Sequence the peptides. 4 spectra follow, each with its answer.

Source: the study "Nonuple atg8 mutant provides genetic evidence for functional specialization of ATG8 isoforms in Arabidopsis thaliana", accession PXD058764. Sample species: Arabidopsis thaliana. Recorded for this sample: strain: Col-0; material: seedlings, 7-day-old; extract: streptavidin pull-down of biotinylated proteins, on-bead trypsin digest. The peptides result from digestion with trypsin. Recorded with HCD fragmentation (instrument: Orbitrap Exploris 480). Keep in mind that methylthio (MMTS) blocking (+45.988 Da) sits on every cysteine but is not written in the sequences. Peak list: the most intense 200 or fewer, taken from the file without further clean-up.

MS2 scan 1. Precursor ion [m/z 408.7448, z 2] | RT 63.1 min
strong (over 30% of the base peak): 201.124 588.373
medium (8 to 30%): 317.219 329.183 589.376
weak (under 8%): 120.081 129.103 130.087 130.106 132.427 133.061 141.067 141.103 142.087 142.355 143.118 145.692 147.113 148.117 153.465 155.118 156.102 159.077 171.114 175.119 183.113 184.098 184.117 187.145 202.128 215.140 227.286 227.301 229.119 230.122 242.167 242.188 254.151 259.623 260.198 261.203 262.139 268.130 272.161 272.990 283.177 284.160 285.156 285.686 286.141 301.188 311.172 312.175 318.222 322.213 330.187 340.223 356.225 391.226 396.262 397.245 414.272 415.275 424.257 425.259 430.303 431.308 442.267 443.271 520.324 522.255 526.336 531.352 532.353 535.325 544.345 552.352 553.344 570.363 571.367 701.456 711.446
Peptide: DIGTLGIK (very strong, 99%)
Matched intensity: 82%
Interpreted peaks: 129.103 y1-H2O | 130.087 y1-NH3 | 130.106 y1-H2O isotope | 141.067 internal-GT-H2O | 143.118 internal-IG-CO | 147.113 y1 | 148.117 y1 isotope | 159.077 internal-GT | 171.114 internal-IG | 187.145 internal-TL-CO | 201.124 a2 | 202.128 a2 isotope | 215.140 internal-TL | 229.119 b2 | 230.122 b2 isotope | 242.188 y2-H2O | 254.151 internal-IGT-H2O | 260.198 y2 | 261.203 y2 isotope | 268.130 b3-H2O | 272.161 internal-IGT | 285.686 y6-H2O++ | 286.141 b3 | 317.219 y3 | 318.222 y3 isotope | 329.183 internal-GTLG | 330.187 internal-GTLG isotope | 430.303 y4 | 431.308 y4 isotope | 531.352 y5 | 532.353 y5 isotope | 570.363 y6-H2O | 571.367 y6-H2O isotope | 588.373 y6 | 589.376 y6 isotope | 701.456 y7

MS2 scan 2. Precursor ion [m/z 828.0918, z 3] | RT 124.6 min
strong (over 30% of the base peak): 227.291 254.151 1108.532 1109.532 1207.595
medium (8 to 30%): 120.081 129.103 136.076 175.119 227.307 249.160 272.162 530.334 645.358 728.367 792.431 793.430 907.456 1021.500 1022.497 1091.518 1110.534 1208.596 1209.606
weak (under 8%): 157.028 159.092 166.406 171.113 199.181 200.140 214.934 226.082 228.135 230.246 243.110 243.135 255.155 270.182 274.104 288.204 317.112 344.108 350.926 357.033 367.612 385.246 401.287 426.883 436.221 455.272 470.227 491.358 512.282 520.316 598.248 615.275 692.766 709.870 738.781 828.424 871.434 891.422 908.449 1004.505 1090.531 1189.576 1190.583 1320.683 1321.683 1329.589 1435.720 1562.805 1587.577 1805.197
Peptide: GTILYSEGVQNLVSNDFDELLR (strong, 90%)
Matched intensity: 64%
Interpreted peaks: 120.081 F immonium | 136.076 Y immonium | 175.119 y1 | 200.140 internal-VQ-CO | 228.135 internal-VQ | 243.110 internal-QN | 243.135 internal-EL | 254.151 b3-H2O | 255.155 b3-H2O isotope | 272.162 b3 | 274.104 internal-SEG | 288.204 y2 | 317.112 internal-SND | 385.246 b4 | 401.287 y3 | 530.334 y4 | 645.358 y5 | 792.431 y6 | 793.430 y6 isotope | 907.456 y7 | 1021.500 y8 | 1022.497 y8 isotope | 1090.531 y9-H2O | 1091.518 y9-NH3 | 1108.532 y9 | 1109.532 y9 isotope | 1110.534 y9 2nd isotope | 1189.576 y10-H2O | 1190.583 y10-NH3 | 1207.595 y10 | 1208.596 y10 isotope | 1209.606 y10 2nd isotope | 1320.683 y11 | 1321.683 y11 isotope | 1562.805 y13

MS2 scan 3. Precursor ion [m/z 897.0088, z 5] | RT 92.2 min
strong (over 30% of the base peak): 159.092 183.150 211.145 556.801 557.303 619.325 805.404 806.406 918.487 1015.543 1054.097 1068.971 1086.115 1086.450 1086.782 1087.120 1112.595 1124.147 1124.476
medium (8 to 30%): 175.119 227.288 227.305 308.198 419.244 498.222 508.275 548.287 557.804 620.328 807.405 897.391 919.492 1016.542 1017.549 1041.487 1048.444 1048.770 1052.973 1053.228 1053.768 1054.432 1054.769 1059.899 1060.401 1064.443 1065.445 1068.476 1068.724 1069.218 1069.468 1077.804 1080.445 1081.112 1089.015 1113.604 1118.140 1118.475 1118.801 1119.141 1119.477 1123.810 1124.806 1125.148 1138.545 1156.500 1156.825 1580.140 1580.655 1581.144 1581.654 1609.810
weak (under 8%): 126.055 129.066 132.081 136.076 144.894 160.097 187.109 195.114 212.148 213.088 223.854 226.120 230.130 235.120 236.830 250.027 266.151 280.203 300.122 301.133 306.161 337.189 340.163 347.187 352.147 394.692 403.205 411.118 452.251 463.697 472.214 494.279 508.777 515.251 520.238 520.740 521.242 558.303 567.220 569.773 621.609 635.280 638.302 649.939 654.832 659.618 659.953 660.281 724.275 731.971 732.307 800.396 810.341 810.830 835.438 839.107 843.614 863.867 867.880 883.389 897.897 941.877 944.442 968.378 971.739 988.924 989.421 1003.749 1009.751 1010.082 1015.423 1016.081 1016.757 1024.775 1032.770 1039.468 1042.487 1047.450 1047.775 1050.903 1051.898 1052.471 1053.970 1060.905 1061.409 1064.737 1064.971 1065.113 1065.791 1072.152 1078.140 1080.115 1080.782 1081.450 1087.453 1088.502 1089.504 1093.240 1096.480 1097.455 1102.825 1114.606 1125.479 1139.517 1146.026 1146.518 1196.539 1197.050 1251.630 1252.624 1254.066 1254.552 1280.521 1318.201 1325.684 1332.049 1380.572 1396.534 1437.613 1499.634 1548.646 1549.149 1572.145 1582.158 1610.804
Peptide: IPPGM(ox)EFNHIVPHGGDMEDTDGNEEHPTSPDPPIWAEIMR (strong, 85%)
Matched intensity: 46%
Interpreted peaks: 159.092 W immonium | 160.097 W immonium isotope | 175.119 y1 | 183.150 a2 | 195.114 internal-PP | 211.145 b2 | 212.148 b2 isotope | 213.088 internal-PD | 235.120 internal-PH | 280.203 a3 | 300.122 internal-SPD | 306.161 y2 | 308.198 b3 | 394.692 y6-NH3++ | 403.205 y6++ | 419.244 y3 | 494.279 internal-PPIW | 498.222 internal-PTSPD | 508.275 y8++ | 508.777 y8++ isotope | 520.238 b9++ | 520.740 b9++ isotope | 521.242 b9++ 2nd isotope | 548.287 y4 | 556.801 y9++ | 557.303 y9++ isotope | 557.804 y9++ 2nd isotope | 558.303 y9++ 3rd isotope | 619.325 y5 | 620.328 y5 isotope | 800.396 b15++ | 805.404 y6 | 806.406 y6 isotope | 807.405 y6 2nd isotope | 918.487 y7 | 919.492 y7 isotope | 1015.543 y8 | 1016.542 y8 isotope | 1017.549 y8 2nd isotope | 1039.468 b9 | 1112.595 y9 | 1113.604 y9 isotope | 1114.606 y9 2nd isotope | 1123.810 b31+++ | 1124.147 b31+++ isotope | 1124.476 b31+++ 2nd isotope | 1124.806 b31+++ 3rd isotope | 1146.026 y20++ | 1146.518 y20++ isotope | 1251.630 b11 | 1252.624 b11 isotope | 1254.066 y22++ | 1609.810 y14 | 1610.804 y14 isotope

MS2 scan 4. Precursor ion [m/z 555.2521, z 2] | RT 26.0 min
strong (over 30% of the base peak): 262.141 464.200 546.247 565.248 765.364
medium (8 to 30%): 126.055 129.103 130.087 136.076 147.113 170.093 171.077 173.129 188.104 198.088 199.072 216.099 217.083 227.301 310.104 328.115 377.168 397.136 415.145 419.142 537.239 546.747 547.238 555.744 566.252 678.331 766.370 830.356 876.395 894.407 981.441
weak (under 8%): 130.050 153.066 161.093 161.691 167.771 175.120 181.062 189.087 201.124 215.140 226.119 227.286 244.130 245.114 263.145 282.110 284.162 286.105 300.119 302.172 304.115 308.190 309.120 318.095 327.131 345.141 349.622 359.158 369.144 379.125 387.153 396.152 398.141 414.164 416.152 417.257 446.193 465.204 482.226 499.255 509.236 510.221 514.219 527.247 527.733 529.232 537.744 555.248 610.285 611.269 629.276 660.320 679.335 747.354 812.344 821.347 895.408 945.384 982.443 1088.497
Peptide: QSESITSDDK (very strong, 99%)
Matched intensity: 79%
Interpreted peaks: 129.103 y1-H2O | 130.087 y1-NH3 | 147.113 y1 | 161.093 internal-TS-CO | 171.077 internal-TS-H2O | 173.129 internal-SI-CO | 188.104 a2 | 189.087 internal-TS | 198.088 b2-H2O | 199.072 b2-NH3 | 201.124 internal-SI | 215.140 internal-IT | 216.099 b2 | 217.083 internal-SE | 244.130 y2-H2O | 245.114 y2-NH3 | 262.141 y2 | 263.145 y2 isotope | 284.162 internal-SIT-H2O | 286.105 internal-SES-H2O | 302.172 internal-SIT | 304.115 internal-SES | 318.095 internal-SDD | 327.131 b3-H2O | 328.115 b3-NH3 | 345.141 b3 | 359.158 y3-H2O | 377.168 y3 | 414.164 b4-H2O | 415.145 b4-NH3 | 416.152 b4-NH3 isotope | 419.142 internal-TSDD | 446.193 y4-H2O | 464.200 y4 | 465.204 y4 isotope | 527.247 b5-H2O | 546.247 parent-H2O++ | 546.747 parent-H2O++ isotope | 547.238 y5-H2O | 565.248 y5 | 566.252 y5 isotope | 629.276 b6-NH3 | 660.320 y6-H2O | 678.331 y6 | 679.335 y6 isotope | 747.354 y7-H2O | 765.364 y7 | 766.370 y7 isotope | 830.356 b8-H2O | 876.395 y8-H2O | 894.407 y8 | 895.408 y8 isotope | 945.384 b9-H2O | 981.441 y9 | 982.443 y9 isotope